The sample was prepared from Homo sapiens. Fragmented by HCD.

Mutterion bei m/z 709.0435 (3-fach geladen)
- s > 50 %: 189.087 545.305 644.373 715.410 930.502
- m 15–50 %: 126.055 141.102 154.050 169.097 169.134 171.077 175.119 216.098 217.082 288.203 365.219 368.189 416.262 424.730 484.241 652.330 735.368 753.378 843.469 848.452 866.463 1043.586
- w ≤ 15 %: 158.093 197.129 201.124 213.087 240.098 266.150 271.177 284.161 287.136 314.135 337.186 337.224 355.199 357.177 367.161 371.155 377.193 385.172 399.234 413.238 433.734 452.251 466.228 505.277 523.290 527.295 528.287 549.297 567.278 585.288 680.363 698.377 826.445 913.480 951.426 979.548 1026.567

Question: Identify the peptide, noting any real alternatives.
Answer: SEPAPVSAETLLSQAVEQLR
Assignment confidence: probable, 95%

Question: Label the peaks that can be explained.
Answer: {"141.10": "int PA-CO", "158.09": "y1-NH3", "169.10": "int PA", "169.13": "int PV-CO", "175.12": "y1", "189.09": "a2", "197.13": "int PV", "201.12": "int LS", "216.10": "int SQ", "217.08": "b2", "266.15": "int PAP", "271.18": "y2-NH3", "284.16": "int PVS", "287.14": "int SQA", "288.20": "y2", "314.14": "b3", "355.20": "int APVS", "357.18": "a4", "365.22": "int PAPV", "367.16": "b4-H2O", "385.17": "b4", "399.23": "y3-NH3", "413.24": "y7-H2O²⁺", "416.26": "y3", "452.25": "int PAPVS", "484.24": "int PVSAE", "523.29": "int PAPVSA", "527.30": "y4-H2O", "545.31": "y4", "585.29": "int PVSAET", "644.37": "y5", "715.41": "y6", "826.45": "y7-NH3", "843.47": "y7", "913.48": "y8-NH3", "930.50": "y8", "1026.57": "y9-NH3", "1043.59": "y9"}

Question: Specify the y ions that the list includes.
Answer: y1, y2, y3, y4, y5, y6, y7, y8 and y9.

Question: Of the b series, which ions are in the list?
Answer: b2, b3 and b4.